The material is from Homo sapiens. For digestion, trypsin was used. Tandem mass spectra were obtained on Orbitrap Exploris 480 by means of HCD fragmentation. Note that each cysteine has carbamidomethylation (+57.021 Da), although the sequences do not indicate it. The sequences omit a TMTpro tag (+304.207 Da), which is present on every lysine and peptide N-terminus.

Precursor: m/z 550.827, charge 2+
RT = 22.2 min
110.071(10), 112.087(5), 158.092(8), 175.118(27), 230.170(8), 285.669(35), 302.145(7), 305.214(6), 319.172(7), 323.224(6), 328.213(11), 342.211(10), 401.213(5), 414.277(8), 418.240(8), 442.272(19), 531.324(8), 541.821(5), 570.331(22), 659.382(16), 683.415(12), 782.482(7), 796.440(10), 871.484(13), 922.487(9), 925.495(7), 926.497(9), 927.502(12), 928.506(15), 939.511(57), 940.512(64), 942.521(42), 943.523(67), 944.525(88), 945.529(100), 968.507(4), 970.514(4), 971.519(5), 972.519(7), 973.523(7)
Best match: HQIVGSR
How sure: secure, 99%
Modifications: only the fixed ones; Elemental formula: C41[13C]7H82N14[15N]2O13; Bonds covered: 5 of 6; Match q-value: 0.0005; Source protein: Basement membrane-specific heparan sulfate proteoglycan core protein (HSPG2, P98160); Organism: Homo sapiens; Precursor neutral mass: 1099.639 Da; Stretches of unproven order: G5-S6
Ions assigned: 110.071 imm. H, 112.087 imm. R-NH3, 158.092 y1-NH3, 175.118 y1, 302.145 y3-NH3, 305.214 whole tag, 319.172 y3, 401.213 y4-NH3, 414.277 a1, 418.240 y4, 442.272 b1, 531.324 y5, 541.821 precursor-H2O++, 570.331 b2, 659.382 y6, 683.415 b3, 782.482 b4